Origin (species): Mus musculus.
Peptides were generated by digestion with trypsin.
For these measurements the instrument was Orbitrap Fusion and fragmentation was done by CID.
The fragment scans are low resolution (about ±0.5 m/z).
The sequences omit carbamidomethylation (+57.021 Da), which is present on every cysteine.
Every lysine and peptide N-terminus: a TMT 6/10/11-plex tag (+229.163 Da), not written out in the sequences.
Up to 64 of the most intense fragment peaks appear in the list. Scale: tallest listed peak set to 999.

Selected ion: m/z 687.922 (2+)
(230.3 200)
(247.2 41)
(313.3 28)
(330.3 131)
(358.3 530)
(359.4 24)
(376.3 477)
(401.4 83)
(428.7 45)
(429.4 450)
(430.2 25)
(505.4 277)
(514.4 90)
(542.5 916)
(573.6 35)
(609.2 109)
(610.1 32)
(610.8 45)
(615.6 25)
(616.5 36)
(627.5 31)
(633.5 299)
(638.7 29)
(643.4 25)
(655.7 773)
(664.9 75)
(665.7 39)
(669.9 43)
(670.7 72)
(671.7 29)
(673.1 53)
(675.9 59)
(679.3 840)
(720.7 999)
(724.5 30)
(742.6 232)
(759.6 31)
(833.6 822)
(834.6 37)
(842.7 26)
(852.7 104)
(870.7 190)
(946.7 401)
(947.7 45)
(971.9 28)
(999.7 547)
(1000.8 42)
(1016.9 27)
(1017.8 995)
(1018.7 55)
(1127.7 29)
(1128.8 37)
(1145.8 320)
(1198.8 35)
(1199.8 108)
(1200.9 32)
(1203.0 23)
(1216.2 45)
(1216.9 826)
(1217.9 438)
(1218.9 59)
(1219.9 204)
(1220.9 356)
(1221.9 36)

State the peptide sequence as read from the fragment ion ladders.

Converting the precursor at m/z 687.922 (2+) to neutral mass gives 1373.829 Da.

y ladder, read from the C-terminal end, beginning with water plus a proton (19.018):
y1 376.3: +357.3 = K(+229.16)
y2 505.4: +129.1 = E
y3 633.5: +128.1 = Q
y4 720.7: +87.2 = S
y5 833.6: +112.9 = L/I
y6 946.7: +113.1 = L/I
y7 1017.8: +71.1 = A
Remainder from the last y ion to MH+: 357.0 = Q with the terminal +229.16

From a start of one proton (1.007), the b ions read from the N-terminal end:
b1 358.3: +357.3 = Q with the terminal +229.16
b2 429.4: +71.1 = A
b3 542.5: +113.1 = L/I
b5 742.6: +200.1 = a gap consistent with A + E, or L/I + S, or T + V
b6 870.7: +128.1 = Q
b7 999.7: +129.0 = E
(MH+ - H2O) less the final b ion: 357.1 = K(+229.16)

With a calculated mass of 1373.828 Da, QALLSQEK is the matched peptide. The ladders do not distinguish L from I.

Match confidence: 99%
Assignments: [(376.3, "y1"), (505.4, "y2"), (633.5, "y3"), (720.7, "y4"), (833.6, "y5"), (946.7, "y6"), (1017.8, "y7"), (358.3, "b1"), (429.4, "b2"), (542.5, "b3"), (742.6, "b5"), (870.7, "b6"), (999.7, "b7"), (616.5, "y3-NH3"), (724.5, "b5-H2O"), (852.7, "b6-H2O"), (330.3, "a1"), (401.4, "a2"), (514.4, "a3"), (842.7, "a6"), (679.3, "p-H2O^2"), (430.2, "b2 M+1"), (834.6, "y5 M+1"), (947.7, "y6 M+1"), (1018.7, "y7 M+1")]